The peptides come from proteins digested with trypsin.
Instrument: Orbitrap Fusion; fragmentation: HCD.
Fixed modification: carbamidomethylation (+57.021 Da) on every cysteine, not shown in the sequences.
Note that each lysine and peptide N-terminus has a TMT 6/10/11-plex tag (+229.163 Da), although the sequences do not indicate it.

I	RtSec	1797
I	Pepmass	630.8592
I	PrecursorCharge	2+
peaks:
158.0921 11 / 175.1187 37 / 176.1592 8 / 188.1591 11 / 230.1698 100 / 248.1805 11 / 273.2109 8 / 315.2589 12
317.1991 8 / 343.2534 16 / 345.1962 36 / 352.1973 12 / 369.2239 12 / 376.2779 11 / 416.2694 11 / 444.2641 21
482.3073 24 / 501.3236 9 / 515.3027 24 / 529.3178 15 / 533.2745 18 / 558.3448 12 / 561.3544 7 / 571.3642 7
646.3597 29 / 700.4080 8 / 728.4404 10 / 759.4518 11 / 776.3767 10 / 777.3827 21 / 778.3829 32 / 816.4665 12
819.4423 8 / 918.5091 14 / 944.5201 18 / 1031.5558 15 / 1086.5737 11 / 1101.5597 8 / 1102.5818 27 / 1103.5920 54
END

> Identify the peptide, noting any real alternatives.
SSELLGQAAR
Match confidence: secure

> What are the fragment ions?
230.1698 intact tag
175.1187 y1
646.3597 b4
944.5201 b7
533.2745 b3
816.4665 b6
759.4518 b5
158.0921 y1-NH3
728.4404 y7
317.1991 b1

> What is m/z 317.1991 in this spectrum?
m/z 317.1991 corresponds to b1, i.e. the first residue (S), charge 1+.